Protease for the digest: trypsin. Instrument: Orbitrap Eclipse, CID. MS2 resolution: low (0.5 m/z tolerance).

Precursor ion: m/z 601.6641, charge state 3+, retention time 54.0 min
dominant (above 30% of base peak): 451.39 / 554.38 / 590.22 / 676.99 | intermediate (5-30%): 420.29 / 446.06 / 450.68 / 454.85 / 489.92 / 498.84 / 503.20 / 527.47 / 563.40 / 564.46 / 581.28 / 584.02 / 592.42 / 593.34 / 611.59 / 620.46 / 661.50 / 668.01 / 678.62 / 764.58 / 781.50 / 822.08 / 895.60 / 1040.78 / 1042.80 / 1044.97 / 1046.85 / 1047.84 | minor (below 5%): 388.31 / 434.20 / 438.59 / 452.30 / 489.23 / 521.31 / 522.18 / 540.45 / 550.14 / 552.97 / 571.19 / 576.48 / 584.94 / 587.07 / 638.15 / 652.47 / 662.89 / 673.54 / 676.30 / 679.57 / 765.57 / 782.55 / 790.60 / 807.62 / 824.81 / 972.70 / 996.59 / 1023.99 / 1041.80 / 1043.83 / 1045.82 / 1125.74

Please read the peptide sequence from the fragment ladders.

At charge 3+, a precursor m/z of 601.6641 gives a neutral mass of 1801.970 Da.

y ladder, starting at 19.018 for water plus a proton, read from the C-terminus:
y1 451.39: +432.37 = K(+304.21)
y2 564.46: +113.07 = L/I
y3 678.62: +114.16 = N
y4 807.62: +129.00 = E
From the final y ion to the full peptide (MH+): 995.36 = a gap of unknown composition

b series, read from the N-terminus, beginning at a proton (1.007):
b2 581.28: +580.27 = a gap consistent with E + F, or E + M(+15.99), or L/I + Y, after taking off the terminal +304.21
b3 652.47: +71.19 = A
b4 781.50: +129.03 = E
b5 895.60: +114.10 = N
b6 996.59: +100.99 = T
b7 1125.74: +129.15 = E
Between the last b ion and the whole peptide (MH+ - H2O): 659.23 = a gap of unknown composition

That gives (580.27 Da)AENTENLK(tmtpro); these steps do not settle the rest. I and L are not distinguished.

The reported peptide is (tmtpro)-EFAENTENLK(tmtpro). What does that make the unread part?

580.27: (tmtpro)-EF, 580.318 by calculation
Peptide mass: 1801.971 Da (calculated).

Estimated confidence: 99%
Explained peaks: 451.39 -> y1, 452.30 -> y1 iso1, 454.85 -> y5++, 489.92 -> b6-H2O++, 498.84 -> b6++, 554.38 -> b7-H2O++, 563.40 -> b7++ or b2-H2O, 564.46 -> y2, 576.48 -> y7++, 581.28 -> b2, 620.46 -> b8++, 652.47 -> b3, 676.99 -> b9++, 678.62 -> y3, 679.57 -> y3 iso1, 781.50 -> b4, 782.55 -> b4 iso1, 807.62 -> y4, 895.60 -> b5, 996.59 -> b6, 1125.74 -> b7